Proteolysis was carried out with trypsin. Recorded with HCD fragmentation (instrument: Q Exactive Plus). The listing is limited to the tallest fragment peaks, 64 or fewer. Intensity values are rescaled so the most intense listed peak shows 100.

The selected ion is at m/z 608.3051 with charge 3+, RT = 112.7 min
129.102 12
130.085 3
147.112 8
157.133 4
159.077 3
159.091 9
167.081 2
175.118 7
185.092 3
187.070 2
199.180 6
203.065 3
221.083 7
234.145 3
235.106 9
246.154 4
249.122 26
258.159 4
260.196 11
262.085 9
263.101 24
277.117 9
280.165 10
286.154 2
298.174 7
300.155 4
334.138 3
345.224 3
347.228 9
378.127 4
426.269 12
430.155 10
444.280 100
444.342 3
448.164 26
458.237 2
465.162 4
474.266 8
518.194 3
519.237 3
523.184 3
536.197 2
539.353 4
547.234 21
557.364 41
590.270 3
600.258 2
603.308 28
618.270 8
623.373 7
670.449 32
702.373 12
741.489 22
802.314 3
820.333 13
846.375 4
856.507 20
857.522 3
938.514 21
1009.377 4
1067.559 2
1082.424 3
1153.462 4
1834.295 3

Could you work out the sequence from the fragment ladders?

Neutral mass 1821.893 Da (precursor m/z 608.3051, 3+).

Start at 19.018 (water plus a proton) and follow the y series from the C-terminus:
y1 147.112: +128.094 = K
y2 260.196: +113.084 = L/I
y3 347.228: +87.032 = S
y4 444.280: +97.052 = P
y5 557.364: +113.084 = L/I
y6 670.449: +113.085 = L/I
y7 741.489: +71.040 = A
y8 856.507: +115.018 = D
MH+ - last y ion: 966.39 = residues left unassigned

Stepping through the b ions from the N-terminus, beginning from a proton (1.007):
b2 262.085: +261.078 = tentatively C(+57.02) + T, or M(+15.99) + N, order unknown
b3 448.164: +186.079 = W
b4 547.234: +99.070 = V
b5 618.270: +71.036 = A
b7 820.333: +202.063 = tentatively A + M, or D + S, order unknown
b9 1082.424: +262.091 = tentatively D + F, or M + M, order unknown
b10 1153.462: +71.038 = A

From b 820.333, y 856.507 and the neutral mass: 147.07 = F

Sequence with mass gaps: {261.078}WVA{202.063}FDALLPSLK. Mass does not tell L from I, so L stands for either.

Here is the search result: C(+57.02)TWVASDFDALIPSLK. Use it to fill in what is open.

261.078 Da is C(+57.02)T, whose residues add up to 261.078.
202.063 Da is SD, whose residues add up to 202.059.
Whole peptide: calculated 1821.897 Da, measured 1821.893.

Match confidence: 99%
Fragment assignments: 147.112 = y1+ | 260.196 = y2+ | 347.228 = y3+ | 444.280 = y4+ | 557.364 = y5+ | 670.449 = y6+ | 741.489 = y7+ | 856.507 = y8+ | 262.085 = b2+ | 448.164 = b3+ | 547.234 = b4+ | 618.270 = b5+ | 820.333 = b7+ | 1082.424 = b9+ | 1153.462 = b10+ | 129.102 = y1-H2O+ | 130.085 = y1-NH3+ | 426.269 = y4-H2O+ | 539.353 = y5-H2O+ | 430.155 = b3-H2O+ | 600.258 = b5-H2O+ | 802.314 = b7-H2O+ | 519.237 = a4+ | 159.077 = int(AS) | 167.081 = int(PS-H2O) | 185.092 = int(PS) | 187.070 = int(DA) | 203.065 = int(SD) | 258.159 = int(WV-CO) | 280.165 = int(IPS-H2O) | 286.154 = int(WV) | 298.174 = int(IPS) | 300.155 = int(DAL) | 334.138 = int(FDA) | 378.127 = int(DFD) | 458.237 = int(TWVA) | 465.162 = int(SDFD) | 159.091 = immonium W
Probably co-isolated: FDMEIEEDLVEEVAR (3+, m/z 608.62): 175.118 = y1+ | 246.154 = y2+ | 263.101 = b2+ | 345.224 = y3+ | 474.266 = y4+ | 523.184 = b4+ | 603.308 = y5+ | 702.373 = y6+ | 1009.377 = b8+